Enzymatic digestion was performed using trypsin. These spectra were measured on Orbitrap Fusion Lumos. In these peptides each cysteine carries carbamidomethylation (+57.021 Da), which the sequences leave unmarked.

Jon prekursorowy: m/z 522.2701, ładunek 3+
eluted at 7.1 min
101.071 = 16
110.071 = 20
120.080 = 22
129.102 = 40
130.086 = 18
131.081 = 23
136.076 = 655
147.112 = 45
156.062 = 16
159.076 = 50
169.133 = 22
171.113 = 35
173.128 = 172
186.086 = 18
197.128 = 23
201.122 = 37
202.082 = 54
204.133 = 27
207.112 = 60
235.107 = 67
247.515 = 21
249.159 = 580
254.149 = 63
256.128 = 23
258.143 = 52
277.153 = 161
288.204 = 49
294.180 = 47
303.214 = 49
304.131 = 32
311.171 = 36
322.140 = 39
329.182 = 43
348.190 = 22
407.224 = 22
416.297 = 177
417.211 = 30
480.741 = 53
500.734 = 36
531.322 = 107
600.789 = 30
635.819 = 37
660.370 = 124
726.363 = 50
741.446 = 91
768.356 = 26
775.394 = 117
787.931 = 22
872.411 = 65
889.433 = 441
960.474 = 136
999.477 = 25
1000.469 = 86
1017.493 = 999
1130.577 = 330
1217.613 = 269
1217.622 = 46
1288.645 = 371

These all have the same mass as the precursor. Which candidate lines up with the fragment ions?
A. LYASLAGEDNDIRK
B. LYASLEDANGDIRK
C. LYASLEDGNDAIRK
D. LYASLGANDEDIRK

Choice D, LYASLGANDEDIRK. Ion types: b and y; matched: 12 for A, 11 for B, 10 for C and 16 for D.

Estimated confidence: near certain
Fragment assignments:
m/z 129.102: y1-18
m/z 130.086: y1-17
m/z 131.081: int. AS-28
m/z 136.076: imm Y
m/z 147.112: y1
m/z 159.076: int. AS
m/z 171.113: int. LG
m/z 173.128: int. SL-28
m/z 186.086: int. AN
m/z 201.122: int. SL
m/z 207.112: int. YA-28
m/z 235.107: int. YA
m/z 249.159: a2
m/z 258.143: int. SLG
m/z 277.153: b2
m/z 303.214: y2
m/z 304.131: int. YAS-18
m/z 322.140: int. YAS
m/z 329.182: int. ASLG
m/z 348.190: b3
m/z 416.297: y3
m/z 417.211: b4-18
m/z 480.741: y8(2+)
m/z 500.734: y9-17(2+)
m/z 531.322: y4
m/z 600.789: y11-17(2+)
m/z 635.819: y12-18(2+)
m/z 660.370: y5
m/z 726.363: y13(2+)
m/z 775.394: y6
m/z 872.411: y7-17
m/z 889.433: y7
m/z 960.474: y8
m/z 999.477: y9-18
m/z 1000.469: y9-17
m/z 1017.493: y9
m/z 1130.577: y10
m/z 1217.613: y11
m/z 1288.645: y12